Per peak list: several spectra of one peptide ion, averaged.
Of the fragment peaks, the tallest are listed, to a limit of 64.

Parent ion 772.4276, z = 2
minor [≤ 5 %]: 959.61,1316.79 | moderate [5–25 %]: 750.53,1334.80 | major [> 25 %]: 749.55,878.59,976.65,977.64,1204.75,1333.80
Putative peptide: LPEDLVQVQAYIR
Posterior probability: 0.90
Alternative assignments: nothing close
Modified residues: none; Elemental formula: C70H114N18O21; Theoretical neutral mass: 1542.8406 Da; Share of listed intensity explained: 87%
Fragment annotation: 749.55 = y6+, 976.65 = y8+, 1204.75 = y10+, 1333.80 = y11+, 959.61 = y8-NH3+, 1316.79 = y11-NH3+, 750.53 = y6+ isotope, 977.64 = y8+ isotope, 1334.80 = y11+ isotope

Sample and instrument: Organism of origin: Zea mays. Dissociation method: HCD. Low-resolution MS/MS; allow 0.5 m/z on fragment masses.